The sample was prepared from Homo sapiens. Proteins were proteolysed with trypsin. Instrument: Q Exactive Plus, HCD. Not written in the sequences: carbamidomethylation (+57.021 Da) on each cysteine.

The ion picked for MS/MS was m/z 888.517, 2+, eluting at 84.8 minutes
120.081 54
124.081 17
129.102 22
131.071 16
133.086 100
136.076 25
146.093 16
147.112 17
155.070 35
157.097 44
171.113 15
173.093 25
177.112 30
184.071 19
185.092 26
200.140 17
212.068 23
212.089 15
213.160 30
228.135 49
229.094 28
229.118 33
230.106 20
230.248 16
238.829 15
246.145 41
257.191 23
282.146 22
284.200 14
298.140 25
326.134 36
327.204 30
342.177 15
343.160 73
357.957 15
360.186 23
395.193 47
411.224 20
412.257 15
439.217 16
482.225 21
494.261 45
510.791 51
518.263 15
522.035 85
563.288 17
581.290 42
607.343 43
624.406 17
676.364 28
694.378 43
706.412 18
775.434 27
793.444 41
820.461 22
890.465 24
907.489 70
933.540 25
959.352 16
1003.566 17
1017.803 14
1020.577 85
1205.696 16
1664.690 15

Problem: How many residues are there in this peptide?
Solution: A total of 17 residues.

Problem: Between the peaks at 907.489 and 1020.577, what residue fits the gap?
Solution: The interval measures 113.088 and matches leucine or isoleucine (L/I), residue mass 113.084.

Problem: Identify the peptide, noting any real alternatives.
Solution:
1. SPPAEVLVNIIAVLNNL [99%]

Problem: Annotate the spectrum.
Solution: 1020.577 [b10+], 343.160 [y3-NH3+], 907.489 [b9+], 228.135 [y2-H2O+], 395.193 [internal-PPAE], 494.261 [internal-PPAEV], 157.097 [a2+], 607.343 [internal-PPAEVL], 694.378 [b7+], 581.290 [b6+], 246.145 [y2+], 793.444 [b8+], 229.118 [y2-NH3+], 327.204 [internal-LVN], 676.364 [b7-H2O+], 775.434 [b8-H2O+], 185.092 [b2+], 298.140 [internal-PAE], 890.465 [b9-NH3+], 360.186 [y3+], 282.146 [b3+], 482.225 [b5+], 563.288 [b6-H2O+], 342.177 [y3-H2O+], 412.257 [internal-NIIA], 284.200 [internal-IAV]

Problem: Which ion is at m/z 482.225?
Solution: m/z 482.225 represents b5+, namely the first 5 residues (SPPAE), charge 1+.

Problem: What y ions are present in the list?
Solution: y2 and y3.

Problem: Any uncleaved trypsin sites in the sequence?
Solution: No.

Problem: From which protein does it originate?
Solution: Plakophilin-3 (PKP3, Q9Y446), residues 712 to 728.